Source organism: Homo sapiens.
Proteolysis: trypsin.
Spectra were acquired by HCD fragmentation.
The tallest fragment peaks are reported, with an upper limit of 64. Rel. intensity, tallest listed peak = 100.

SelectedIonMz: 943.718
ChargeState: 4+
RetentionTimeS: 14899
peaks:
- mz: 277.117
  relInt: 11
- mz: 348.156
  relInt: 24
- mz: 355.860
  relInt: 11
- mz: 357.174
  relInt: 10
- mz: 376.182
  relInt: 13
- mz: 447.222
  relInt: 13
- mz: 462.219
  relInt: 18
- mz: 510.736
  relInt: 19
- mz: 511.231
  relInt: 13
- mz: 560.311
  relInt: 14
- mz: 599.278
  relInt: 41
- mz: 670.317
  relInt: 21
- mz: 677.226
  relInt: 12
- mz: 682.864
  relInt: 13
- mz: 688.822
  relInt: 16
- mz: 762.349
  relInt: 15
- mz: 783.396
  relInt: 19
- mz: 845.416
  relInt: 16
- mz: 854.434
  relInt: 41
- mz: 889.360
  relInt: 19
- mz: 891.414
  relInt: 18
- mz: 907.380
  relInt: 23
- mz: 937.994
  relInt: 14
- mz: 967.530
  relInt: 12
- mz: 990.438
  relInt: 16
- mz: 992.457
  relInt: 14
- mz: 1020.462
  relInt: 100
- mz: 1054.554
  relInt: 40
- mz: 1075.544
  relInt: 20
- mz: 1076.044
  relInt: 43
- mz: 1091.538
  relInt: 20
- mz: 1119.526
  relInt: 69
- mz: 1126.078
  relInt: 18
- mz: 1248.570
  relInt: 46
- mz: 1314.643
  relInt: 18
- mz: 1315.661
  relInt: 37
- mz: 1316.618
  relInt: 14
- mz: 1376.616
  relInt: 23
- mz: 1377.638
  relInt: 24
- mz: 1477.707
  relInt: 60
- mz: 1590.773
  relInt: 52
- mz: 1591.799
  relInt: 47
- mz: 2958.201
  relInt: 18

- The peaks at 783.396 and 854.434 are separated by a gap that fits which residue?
  The separation is 71.038, consistent with alanine (A) at residue mass 71.037.

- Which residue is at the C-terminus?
  K (lysine).

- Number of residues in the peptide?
  Its length is 32 residues.

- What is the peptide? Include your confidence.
  EFREEESLVEQFVFEALVIYMESLALAHADEK
Estimated confidence: almost certain, 99%
Not ruled out: n/a

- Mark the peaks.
  b2 277.117
internal-FEA 348.156
internal-VEQ 357.174
internal-VFEA 447.222
y4 462.219
b8^2 510.736
y5 599.278
y6 670.317
b11^2 688.822
b12^2 762.349
y7 783.396
y15^2 845.416
y8 854.434
b7-18 889.360
b7 907.380
y9 967.530
b8 1020.462
y10 1054.554
y19^2 1075.544
y19^2 isotope 1076.044
b18^2 1091.538
b9 1119.526
b10 1248.570
y12 1314.643
b11 1376.616
y13 1477.707
y14 1590.773